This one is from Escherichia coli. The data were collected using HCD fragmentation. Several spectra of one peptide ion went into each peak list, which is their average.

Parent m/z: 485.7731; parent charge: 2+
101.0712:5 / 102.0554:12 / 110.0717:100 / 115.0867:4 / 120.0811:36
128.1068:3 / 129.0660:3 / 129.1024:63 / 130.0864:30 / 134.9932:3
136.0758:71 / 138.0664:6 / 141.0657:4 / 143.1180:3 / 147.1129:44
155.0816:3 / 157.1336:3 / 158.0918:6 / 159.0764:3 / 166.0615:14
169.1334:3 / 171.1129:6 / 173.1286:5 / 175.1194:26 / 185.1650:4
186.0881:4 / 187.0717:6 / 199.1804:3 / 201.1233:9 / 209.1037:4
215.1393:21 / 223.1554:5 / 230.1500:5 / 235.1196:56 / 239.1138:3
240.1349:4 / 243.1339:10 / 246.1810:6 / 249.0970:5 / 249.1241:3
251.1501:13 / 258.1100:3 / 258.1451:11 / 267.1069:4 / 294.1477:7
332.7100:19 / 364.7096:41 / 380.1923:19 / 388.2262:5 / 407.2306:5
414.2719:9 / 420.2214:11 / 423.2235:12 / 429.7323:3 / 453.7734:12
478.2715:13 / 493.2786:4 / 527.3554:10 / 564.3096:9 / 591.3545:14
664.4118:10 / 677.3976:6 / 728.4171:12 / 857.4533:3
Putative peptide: IEHLALM(ox)K, high, 99%
Formula: C43H75N11O12S
Calculated monoisotopic mass: 969.5317 Da
Share of listed intensity explained: 61%
Bond coverage: 7 of 7
Fragment assignments:
102.06 → immonium E
110.07 → immonium H
129.10 → y1-H2O
130.09 → y1-NH3
147.11 → y1
215.14 → a2
223.16 → int. HL-CO
230.15 → y2-CH4SO
239.11 → int. EH-CO
243.13 → b2
249.10 → int. EH-H2O
251.15 → int. HL
267.11 → int. EH
294.15 → y2
332.71 → y6-CH4SO^2+
364.71 → y6^2+
380.19 → b3
407.23 → y3
414.27 → y4-CH4SO
420.22 → y7-H2O^2+
453.77 → precursor-CH4SO^2+
478.27 → y4
493.28 → b4
527.36 → y5-CH4SO
564.31 → b5
591.35 → y5
664.41 → y6-CH4SO
677.40 → b6
728.42 → y6
857.45 → y7